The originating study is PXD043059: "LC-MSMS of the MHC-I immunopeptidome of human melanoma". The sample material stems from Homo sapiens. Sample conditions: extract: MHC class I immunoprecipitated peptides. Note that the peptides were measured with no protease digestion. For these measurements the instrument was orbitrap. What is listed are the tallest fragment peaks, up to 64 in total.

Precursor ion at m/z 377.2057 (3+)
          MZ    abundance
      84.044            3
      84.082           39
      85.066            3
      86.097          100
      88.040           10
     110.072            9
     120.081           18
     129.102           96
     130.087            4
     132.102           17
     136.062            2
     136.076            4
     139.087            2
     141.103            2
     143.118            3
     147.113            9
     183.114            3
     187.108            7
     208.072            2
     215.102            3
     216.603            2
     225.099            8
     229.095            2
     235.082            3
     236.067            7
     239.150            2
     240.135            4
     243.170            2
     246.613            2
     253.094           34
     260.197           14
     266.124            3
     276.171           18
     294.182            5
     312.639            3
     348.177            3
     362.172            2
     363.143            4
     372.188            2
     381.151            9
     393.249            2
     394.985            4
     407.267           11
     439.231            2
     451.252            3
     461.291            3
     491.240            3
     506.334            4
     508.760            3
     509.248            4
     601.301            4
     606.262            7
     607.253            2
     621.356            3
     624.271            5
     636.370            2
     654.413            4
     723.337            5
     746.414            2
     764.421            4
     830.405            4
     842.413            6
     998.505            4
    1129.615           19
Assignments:
mz,ion
132.10,y1 +I
260.20,y2 +K
407.27,y3 +F
506.33,y4 +V
621.36,y5 +D
253.09,b2 +DH
381.15,b3 +Q
509.25,b4 +K
624.27,b5 +D
312.64,b5^2
723.34,b6 +V
362.17,b6^2
998.51,b8 +FK
243.17,y2-17
235.08,b2-18
363.14,b3-18
491.24,b4-18
246.61,b4-17^2
606.26,b5-18
607.25,b5-17
88.04,a1
225.10,a2
187.11,int(DV-28)
215.10,int(DV)
266.12,int(HQ)
276.17,int(FK)
372.19,int(QKD)
84.04,imm(Q-17)
84.08,imm(K-17)
86.10,imm(L/I)
110.07,imm(H)
120.08,imm(F)
Assignment: DHQKDVFKI
Confidence: 0.99
Modified residues: none
Chemical formula: C51H80N14O15
Theoretical neutral mass: 1128.5928 Da
Error: +2.2 ppm
Bond coverage: 7 of 8
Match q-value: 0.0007
Protein: DEP domain-containing protein 7 (DEPDC7, Q96QD5)
Protein positions: 414-422
Protein's organism: Homo sapiens